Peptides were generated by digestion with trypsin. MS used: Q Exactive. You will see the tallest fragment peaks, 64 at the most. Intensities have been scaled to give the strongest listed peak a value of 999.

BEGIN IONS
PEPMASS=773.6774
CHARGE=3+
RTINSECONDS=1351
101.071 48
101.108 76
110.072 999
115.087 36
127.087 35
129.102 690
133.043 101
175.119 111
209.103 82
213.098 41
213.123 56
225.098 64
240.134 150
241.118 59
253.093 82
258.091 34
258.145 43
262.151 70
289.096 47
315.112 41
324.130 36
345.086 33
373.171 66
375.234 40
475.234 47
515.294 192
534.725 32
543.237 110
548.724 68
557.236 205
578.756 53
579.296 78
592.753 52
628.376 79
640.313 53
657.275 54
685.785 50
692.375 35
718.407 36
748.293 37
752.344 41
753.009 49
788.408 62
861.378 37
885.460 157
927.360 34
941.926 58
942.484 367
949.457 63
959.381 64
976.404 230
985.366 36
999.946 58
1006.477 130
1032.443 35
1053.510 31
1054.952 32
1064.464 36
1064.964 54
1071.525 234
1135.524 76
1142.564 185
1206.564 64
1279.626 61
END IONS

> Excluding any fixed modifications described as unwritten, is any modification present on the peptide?
Modified: yes (carbamidomethylation on C5, carbamidomethylation on C14 and oxidation on M17).

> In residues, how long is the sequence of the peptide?
20 amino acid residues.

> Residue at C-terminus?
That is arginine (R).

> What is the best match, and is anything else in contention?
KEDSC[Carbamidomethyl]QLDHAEGPC[Carbamidomethyl]LGM[Oxidation]ISR
Posterior probability: 0.99

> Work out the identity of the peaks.
imm(Q) 101.071, a1 101.108, imm(H) 110.072, imm(C(cam)) 133.043, y1 175.119, internal-HA 209.103, internal-DH-CO 225.098, b2-H2O 240.134, b2-NH3 241.118, internal-DH 253.093, internal-PC[Carbamidomethyl] 258.091, b2 258.145, y2 262.151, internal-C[Carbamidomethyl]Q 289.096, internal-GPC[Carbamidomethyl] 315.112, internal-DHA 324.130, b3 373.171, y3 375.234, y8^2+ 475.234, y5-CH4SO 515.294, b9-NH3^2+ 548.724, b9^2+ 557.236, y5 579.296, b10^2+ 592.753, y6-CH4SO 628.376, b11^2+ 657.275, b12^2+ 685.785, y6 692.375, b6 748.293, precursor-CH4SO^3+ 752.344, y7-CH4SO 788.408, b7 861.378, y8-CH4SO 885.460, y9-CH4SO 942.484, y8 949.457, b8-NH3 959.381, b8 976.404, y9 1006.477, y10-CH4SO 1071.525, y10 1135.524, y11-CH4SO 1142.564, y11 1206.564, y12-CH4SO 1279.626

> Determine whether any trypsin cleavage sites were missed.
1 in total, after K1.

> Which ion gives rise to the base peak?
The identity of the m/z 110.072 peak is imm(H): the immonium ion of histidine.

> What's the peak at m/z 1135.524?
Ion y10 is the peak at m/z 1135.524: the last 10 residues (EGPCLGMISR), charge 1+.

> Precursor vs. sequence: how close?
Referenced to the computed m/z of 773.6769, the error is +0.6 ppm.